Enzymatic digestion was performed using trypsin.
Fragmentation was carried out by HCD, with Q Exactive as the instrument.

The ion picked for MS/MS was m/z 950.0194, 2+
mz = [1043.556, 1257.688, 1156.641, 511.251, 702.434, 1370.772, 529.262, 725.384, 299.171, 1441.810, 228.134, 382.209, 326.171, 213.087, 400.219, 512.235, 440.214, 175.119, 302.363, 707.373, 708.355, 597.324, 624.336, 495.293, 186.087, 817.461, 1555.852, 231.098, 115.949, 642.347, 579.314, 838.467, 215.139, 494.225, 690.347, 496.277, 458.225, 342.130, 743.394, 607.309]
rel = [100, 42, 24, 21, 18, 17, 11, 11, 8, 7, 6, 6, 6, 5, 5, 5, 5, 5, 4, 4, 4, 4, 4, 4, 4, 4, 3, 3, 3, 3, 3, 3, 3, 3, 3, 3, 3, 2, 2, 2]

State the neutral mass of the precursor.
First m/z − 1.00728, then × 2: 1898.024 Da.

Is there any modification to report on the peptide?
None to report.

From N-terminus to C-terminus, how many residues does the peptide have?
17 residues.

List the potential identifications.
ETLNALTLPEDMGLIIR, 99%

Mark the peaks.
y9 (1043.556); y11 (1257.688); y10 (1156.641); b5-H2O (511.251); y6 (702.434); y12 (1370.772); b5 (529.262); b7-H2O (725.384); internal-LNA (299.171); y13 (1441.810); internal-LN (228.134); b3-H2O (326.171); b2-H2O (213.087); internal-TLNA (400.219); b5-NH3 (512.235); b4-H2O (440.214); y1 (175.119); b6-H2O (624.336); internal-NA (186.087); y7 (817.461); y14 (1555.852); b2 (231.098); b6 (642.347); b8-H2O (838.467); internal-TL (215.139); b4 (458.225); internal-PED (342.130); b7 (743.394)

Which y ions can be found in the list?
y1, y6, y7, y9, y10, y11, y12, y13 and y14.

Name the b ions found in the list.
b2, b4, b5, b6 and b7.

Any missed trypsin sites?
Missed sites: 0.

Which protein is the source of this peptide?
Ribonuclease G (C3928_11690, A0A2S6EX17), residues 159 to 175 (not unique: other genes encoding it, 5).